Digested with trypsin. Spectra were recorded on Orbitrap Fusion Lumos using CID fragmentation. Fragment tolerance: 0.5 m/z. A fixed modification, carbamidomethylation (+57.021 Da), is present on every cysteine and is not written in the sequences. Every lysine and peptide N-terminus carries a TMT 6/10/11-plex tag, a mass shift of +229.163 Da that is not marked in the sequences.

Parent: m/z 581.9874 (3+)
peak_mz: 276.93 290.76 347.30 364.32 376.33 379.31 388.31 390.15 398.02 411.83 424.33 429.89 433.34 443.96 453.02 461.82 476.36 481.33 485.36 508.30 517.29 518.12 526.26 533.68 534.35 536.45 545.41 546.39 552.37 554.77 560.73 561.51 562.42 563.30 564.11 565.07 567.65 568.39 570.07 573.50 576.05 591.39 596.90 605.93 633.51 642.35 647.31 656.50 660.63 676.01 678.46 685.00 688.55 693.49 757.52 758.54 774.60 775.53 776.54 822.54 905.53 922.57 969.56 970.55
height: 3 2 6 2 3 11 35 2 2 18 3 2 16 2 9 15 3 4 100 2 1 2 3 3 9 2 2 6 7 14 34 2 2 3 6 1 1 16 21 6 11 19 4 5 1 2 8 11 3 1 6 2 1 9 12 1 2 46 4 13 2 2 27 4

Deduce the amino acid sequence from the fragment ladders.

A precursor at m/z 581.9874 with charge 3+ means a neutral mass of 1742.940 Da.

y series (read from the C-terminus; start 19.018, water plus a proton):
y1 376.33: +357.31 = K(+229.16)
y2 433.34: +57.01 = G
y3 534.35: +101.01 = T
y4 591.39: +57.04 = G
y5 678.46: +87.07 = S
y6 775.53: +97.07 = P
y7 922.57: +147.04 = tentatively F, or M(+15.99)
Final y -> MH+: 821.38 = residues left unassigned

Here is the b series, read from the N-terminus and starting from a proton (1.007):
b2 424.33: +423.32 = a gap, perhaps G + H, or P + P, after taking off the terminal +229.16
b3 481.33: +57.00 = G
b5 693.49: +212.16 = a gap, perhaps D + P, or L/I + V
b6 822.54: +129.05 = E
b7 969.56: +147.02 = tentatively F, or M(+15.99)

So far the sequence reads <423.32>G<212.16>E<147.02>PSGTGK, with masses in place of the unread parts.

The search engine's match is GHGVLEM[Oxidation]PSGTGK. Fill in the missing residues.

- [TMT6plex]-GH: calculated 423.243, observed 423.32
- VL: calculated 212.152, observed 212.16
- M[Oxidation]: calculated 147.035, observed 147.02
Peptide mass: 1742.939 Da (calculated).

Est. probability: 99%
Annotated peaks: 290.76 [b4^2+], 347.30 [b5^2+], 376.33 [y1], 379.31 [y6-18^2+], 388.31 [y6^2+], 411.83 [b6^2+], 424.33 [b2], 433.34 [y2], 453.02 [y7-18^2+], 461.82 [y7^2+], 476.36 [b7-18^2+], 481.33 [b3], 485.36 [b7^2+], 526.26 [y8^2+], 534.35 [y3], 552.37 [a4], 568.39 [b9-18^2+], 573.50 [y4-18], 576.05 [precursor-18^3+], 591.39 [y4], 596.90 [b10-18^2+], 605.93 [b10^2+], 647.31 [b11-18^2+], 656.50 [b11^2+], 678.46 [y5], 685.00 [b12^2+], 693.49 [b5], 757.52 [y6-18], 758.54 [y6-18 13C], 775.53 [y6], 776.54 [y6 13C], 822.54 [b6], 922.57 [y7], 969.56 [b7], 970.55 [b7 13C]